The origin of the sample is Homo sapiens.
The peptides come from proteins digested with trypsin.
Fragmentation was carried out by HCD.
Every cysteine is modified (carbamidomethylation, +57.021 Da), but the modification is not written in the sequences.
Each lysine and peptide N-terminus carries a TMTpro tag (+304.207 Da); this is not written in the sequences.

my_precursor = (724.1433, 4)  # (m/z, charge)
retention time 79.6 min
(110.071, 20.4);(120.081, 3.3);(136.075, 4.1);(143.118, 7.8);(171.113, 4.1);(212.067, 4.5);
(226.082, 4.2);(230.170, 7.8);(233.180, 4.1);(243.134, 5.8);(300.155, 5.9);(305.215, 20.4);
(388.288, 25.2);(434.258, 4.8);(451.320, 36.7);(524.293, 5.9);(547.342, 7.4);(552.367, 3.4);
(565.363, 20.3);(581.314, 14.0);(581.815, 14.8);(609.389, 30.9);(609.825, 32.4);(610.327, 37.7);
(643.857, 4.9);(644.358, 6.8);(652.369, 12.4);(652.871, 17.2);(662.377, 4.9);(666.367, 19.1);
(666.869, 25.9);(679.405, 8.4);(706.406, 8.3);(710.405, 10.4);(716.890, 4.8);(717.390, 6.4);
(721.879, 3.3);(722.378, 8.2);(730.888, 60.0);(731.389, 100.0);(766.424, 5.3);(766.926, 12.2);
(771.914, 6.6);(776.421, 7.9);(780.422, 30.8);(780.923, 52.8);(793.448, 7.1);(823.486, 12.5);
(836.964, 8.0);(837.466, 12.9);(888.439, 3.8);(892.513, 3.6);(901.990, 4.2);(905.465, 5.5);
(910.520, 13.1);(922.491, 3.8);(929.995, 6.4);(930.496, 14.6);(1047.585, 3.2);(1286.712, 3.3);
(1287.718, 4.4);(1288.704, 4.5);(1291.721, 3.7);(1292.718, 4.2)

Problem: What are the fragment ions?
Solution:
451.32  y1
565.36  y2
679.41  y3
793.45  y4
922.49  y5
434.26  b1
547.34  b2
710.41  b3
823.49  b4
910.52  b5
1047.59  b6
524.29  b6++
581.31  b7++
609.83  b8++
666.37  b9++
730.89  b10++
780.42  b11++
836.96  b12++
930.00  b14++
662.38  y3-NH3
776.42  y4-NH3
905.47  y5-NH3
892.51  b5-H2O
721.88  b10-H2O++
722.38  b10-NH3++
771.91  b11-NH3++
143.12  int. GI-CO
171.11  int. GI
243.13  int. IE
300.16  int. GIE
110.07  imm. H
136.08  imm. Y
305.22  intact tag
581.82  b7++ isotope
610.33  b8++ isotope
666.87  b9++ isotope
731.39  b10++ isotope
780.92  b11++ isotope
837.47  b12++ isotope

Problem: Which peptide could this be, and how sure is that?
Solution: ELYLSHNGIEVIEGLENNNK
Reliability: 99%
Close rivals: n/a